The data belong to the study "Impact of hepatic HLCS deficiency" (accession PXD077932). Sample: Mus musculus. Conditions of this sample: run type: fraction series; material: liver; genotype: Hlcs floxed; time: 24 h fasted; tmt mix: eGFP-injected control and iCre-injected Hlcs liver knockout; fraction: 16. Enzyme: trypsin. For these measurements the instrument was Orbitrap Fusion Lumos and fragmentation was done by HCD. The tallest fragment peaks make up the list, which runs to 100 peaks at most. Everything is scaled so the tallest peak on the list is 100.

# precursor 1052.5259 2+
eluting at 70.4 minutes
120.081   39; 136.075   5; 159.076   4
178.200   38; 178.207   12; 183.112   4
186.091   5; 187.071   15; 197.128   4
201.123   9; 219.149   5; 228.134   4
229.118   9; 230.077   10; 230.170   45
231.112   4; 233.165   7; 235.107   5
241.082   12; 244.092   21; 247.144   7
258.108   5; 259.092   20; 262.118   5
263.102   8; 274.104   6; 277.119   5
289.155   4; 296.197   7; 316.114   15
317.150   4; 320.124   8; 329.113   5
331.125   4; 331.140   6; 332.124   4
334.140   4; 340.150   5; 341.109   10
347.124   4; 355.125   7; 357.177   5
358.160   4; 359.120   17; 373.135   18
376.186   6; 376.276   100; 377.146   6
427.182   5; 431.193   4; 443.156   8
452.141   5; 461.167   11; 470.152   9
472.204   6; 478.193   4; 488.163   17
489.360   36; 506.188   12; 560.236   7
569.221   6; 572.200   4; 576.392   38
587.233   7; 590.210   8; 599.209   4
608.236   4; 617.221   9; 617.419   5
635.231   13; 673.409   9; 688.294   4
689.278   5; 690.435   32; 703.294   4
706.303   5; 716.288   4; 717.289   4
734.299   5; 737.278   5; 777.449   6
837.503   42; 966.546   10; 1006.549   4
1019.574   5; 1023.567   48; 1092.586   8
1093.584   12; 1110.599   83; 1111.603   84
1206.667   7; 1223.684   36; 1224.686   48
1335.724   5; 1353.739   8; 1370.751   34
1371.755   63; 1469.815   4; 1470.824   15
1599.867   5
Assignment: FDGGEEVFLSGEFNSLK[TMT6plex]
Confidence: 99%
Theoretical neutral mass: 2103.0363 Da
Bond coverage: 15 of 16
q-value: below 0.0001
Protein: 2,4-dienoyl-CoA reductase [(3E)-enoyl-CoA-producing], mitochondrial (Decr1, Q9CQ62)
Protein positions: 299-315
Species: Mus musculus
Residues whose order the peaks leave open: F1-D2
Identified fragments:
y1: 376.276
y8 13C: 1111.603
y8: 1110.599
y7: 1023.567
y9 13C: 1224.686
cleaved tag: 230.170
y5: 837.503
Imm-F: 120.081
y3: 576.392
y2: 489.360
y9: 1223.684
y10: 1370.751
y4: 690.435
internal-GGE: 244.092
internal-EE: 259.092
internal-GGEE: 373.135
internal-DGGE: 359.120
internal-GEE: 316.114
internal-GE: 187.071
b6: 635.231
b5: 506.188
internal-EE-18: 241.082
internal-DGG: 230.077
y6: 966.546
b6-18: 617.221
internal-EV: 229.118
internal-LS: 201.123
y4-17: 673.409
b3: 320.124
b2: 263.102
y8-18: 1092.586
internal-VF: 247.144
y9-17: 1206.667
internal-SGE: 274.104
internal-EVF: 376.186
b4: 377.146
internal-EEV-18: 340.150
internal-VF-28: 219.149
b7: 734.299
a7: 706.303
internal-FN: 262.118
internal-EF: 277.119
a2: 235.107
a5: 478.193
y7-17: 1006.549
internal-EEV: 358.160
internal-GEF: 334.140
y11: 1469.815
internal-GE-28: 159.076
internal-LS-18: 183.112
b7-18: 716.288